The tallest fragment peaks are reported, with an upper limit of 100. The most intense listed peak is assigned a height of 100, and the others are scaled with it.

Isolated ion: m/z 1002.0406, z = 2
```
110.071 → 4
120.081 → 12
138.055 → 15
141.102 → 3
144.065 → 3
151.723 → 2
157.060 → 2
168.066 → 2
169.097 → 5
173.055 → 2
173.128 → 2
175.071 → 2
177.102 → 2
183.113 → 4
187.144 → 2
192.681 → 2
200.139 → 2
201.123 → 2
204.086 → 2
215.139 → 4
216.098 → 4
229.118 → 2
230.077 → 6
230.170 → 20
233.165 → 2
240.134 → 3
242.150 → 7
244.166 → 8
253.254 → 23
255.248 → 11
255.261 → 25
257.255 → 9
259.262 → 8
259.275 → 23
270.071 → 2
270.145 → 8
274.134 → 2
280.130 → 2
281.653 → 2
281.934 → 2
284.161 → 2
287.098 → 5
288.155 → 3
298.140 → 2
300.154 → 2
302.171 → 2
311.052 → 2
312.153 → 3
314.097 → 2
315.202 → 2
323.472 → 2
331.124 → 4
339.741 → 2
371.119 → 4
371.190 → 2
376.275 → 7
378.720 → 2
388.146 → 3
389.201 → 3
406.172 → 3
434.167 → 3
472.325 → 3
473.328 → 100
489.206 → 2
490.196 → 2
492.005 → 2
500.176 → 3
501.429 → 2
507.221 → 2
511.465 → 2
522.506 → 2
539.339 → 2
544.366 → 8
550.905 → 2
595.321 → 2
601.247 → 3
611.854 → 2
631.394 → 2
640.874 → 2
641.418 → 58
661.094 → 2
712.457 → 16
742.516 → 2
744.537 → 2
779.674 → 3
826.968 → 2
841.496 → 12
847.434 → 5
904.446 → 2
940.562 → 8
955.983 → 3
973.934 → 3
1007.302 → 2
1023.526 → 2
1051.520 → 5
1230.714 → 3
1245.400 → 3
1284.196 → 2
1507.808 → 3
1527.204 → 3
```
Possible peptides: {"SSLTNDGFLQVEAPAPK(tmt)": "99%"}
Mods: a TMT 6/10/11-plex tag on K17; Molecular formula: C86[13C]4H144N21[15N]O29; Monoisotopic mass: 2002.0574 Da; Bonds covered: 10 of 16; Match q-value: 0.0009
Assigned peaks:
y2: 473.328
y4: 641.418
whole tag: 230.170
y5: 712.457
Imm-F: 120.081
y6: 841.496
y3: 544.366
b3-H2O: 270.145
y7: 940.562
int(LQ): 242.150
y1: 376.275
int(ND): 230.077
int(AP): 169.097
int(NDG): 287.098
int(TND): 331.124
int(LT): 215.139
int(TN): 216.098
int(SL-H2O): 183.113
int(AP-CO): 141.102
b6-NH3: 601.247
int(NDGF): 434.167
b3: 288.155
b4: 389.201
int(TNDG): 388.146
int(APA): 240.134
int(SLT): 302.171
int(VEA): 300.154
b2-H2O: 157.060
b4-H2O: 371.190
int(SL): 201.123
int(EAP): 298.140
int(SL-CO): 173.128
int(DG): 173.055
b2: 175.071
int(EAP-H2O): 280.130
int(SLT-H2O): 284.161
int(VE): 229.118
int(LT-CO): 187.144

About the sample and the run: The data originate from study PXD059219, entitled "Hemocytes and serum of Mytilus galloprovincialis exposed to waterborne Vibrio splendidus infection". Origin (species): Mytilus galloprovincialis. Protease: trypsin. Spectrometer: LTQ Orbitrap Elite.